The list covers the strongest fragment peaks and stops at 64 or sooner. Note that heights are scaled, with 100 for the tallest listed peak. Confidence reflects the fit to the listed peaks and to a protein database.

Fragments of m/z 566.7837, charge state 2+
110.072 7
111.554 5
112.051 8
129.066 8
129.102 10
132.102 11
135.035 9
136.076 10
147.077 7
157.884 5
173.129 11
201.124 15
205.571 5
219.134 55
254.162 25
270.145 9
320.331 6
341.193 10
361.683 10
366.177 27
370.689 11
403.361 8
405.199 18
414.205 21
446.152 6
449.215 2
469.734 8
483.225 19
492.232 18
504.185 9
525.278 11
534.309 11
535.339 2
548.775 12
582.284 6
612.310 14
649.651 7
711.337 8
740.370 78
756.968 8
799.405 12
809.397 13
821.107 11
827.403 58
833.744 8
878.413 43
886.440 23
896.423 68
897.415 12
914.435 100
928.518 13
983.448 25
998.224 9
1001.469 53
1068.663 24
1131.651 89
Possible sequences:
- RPSPSSQSSSL [99%]
Modified residues: none; Monoisotopic mass: 1131.5520 Da; Precursor error: +0.7 ppm; Bonds covered: 8 of 10; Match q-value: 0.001; Species: Homo sapiens; Order taken from the database: R1-P2, P4-S5
What each peak is:
- y1, 132.102
- y2-H2O, 201.124
- y2, 219.134
- b2, 254.162
- b3, 341.193
- b7-H2O++, 361.683
- b7++, 370.689
- b8-H2O++, 405.199
- b8++, 414.205
- b10-H2O++, 492.232
- b5, 525.278
- b6, 612.310
- b7, 740.370
- a8, 799.405
- b8-H2O, 809.397
- b8, 827.403
- a9, 886.440
- b9-H2O, 896.423
- b9-NH3, 897.415
- b9, 914.435
- b10-H2O, 983.448
- b10, 1001.469

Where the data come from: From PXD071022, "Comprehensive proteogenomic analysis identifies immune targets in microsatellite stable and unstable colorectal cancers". The sample was prepared from Homo sapiens. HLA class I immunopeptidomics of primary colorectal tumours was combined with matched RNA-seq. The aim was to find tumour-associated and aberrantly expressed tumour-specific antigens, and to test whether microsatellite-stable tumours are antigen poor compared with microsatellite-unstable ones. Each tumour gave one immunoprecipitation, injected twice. Sample details: material: primary tumor tissue (colon); clinical group: colorectal adenocarcinoma; extract: HLA class I peptides (W6/32 immunoprecipitation). Which protease was used? None; the peptides were measured undigested. The measurements were made on Orbitrap Ascend.